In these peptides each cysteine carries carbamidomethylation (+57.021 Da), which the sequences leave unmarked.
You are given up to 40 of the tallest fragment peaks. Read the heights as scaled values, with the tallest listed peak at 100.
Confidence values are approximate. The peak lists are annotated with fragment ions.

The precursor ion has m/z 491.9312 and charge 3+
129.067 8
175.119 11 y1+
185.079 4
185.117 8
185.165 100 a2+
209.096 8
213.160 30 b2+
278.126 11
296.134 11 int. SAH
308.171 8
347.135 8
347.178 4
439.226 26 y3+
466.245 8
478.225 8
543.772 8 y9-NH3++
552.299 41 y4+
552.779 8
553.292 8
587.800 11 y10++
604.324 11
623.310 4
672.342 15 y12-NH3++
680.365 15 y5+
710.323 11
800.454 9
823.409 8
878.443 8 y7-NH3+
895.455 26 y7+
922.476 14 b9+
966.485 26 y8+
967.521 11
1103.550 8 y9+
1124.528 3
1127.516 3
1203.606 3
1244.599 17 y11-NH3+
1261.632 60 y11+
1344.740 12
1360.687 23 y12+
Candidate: LVSAHASQQIYTR 99%
Modifications: none | Chemical formula: C64H104N20O20 | Theoretical neutral mass: 1472.7736 Da | Error: -1.2 ppm | Explained intensity: 73% | Bonds covered: 10 of 12 | Source protein: 40S ribosomal protein S25 (LOC101502908, A0A1S2XG39) | Residues: 92-104

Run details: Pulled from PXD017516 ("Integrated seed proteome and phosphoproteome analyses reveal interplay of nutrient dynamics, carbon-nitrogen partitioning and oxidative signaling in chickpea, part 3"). This one is from Cicer arietinum. Conditions of this sample: material: seed; extract: TiO2 phosphopeptide enrichment. Proteins were digested with trypsin. MS used: TripleTOF 6600.